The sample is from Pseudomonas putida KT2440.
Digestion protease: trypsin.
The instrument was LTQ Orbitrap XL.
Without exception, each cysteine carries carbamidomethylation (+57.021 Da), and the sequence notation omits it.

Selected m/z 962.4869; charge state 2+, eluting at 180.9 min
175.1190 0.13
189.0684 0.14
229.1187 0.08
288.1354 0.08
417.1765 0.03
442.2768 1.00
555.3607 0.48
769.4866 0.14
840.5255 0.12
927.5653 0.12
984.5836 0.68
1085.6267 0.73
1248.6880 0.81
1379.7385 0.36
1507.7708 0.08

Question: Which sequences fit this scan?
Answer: GMVEQMYTGSATILPAVR, almost certain

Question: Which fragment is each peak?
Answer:
m/z 175.12: y1 +R
m/z 442.28: y4 +PAV
m/z 555.36: y5 +L
m/z 769.49: y7 +TI
m/z 840.53: y8 +A
m/z 927.57: y9 +S
m/z 984.58: y10 +G
m/z 1085.63: y11 +T
m/z 1248.69: y12 +Y
m/z 1379.74: y13 +M
m/z 1507.77: y14 +Q
m/z 189.07: b2 +GM
m/z 288.14: b3 +V
m/z 417.18: b4 +E
m/z 229.12: internal VE

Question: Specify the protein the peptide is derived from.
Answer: Uncharacterized protein (PP_0299, Q88R35), residues 117 to 134.

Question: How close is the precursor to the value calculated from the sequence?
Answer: By calculation the m/z is 962.4870, which means an error of -0.1 ppm.

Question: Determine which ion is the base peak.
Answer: Ion: y4. m/z: 442.2768. Corresponds to the last 4 residues (PAVR), charge 1+.

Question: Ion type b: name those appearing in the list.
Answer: b2, b3 and b4.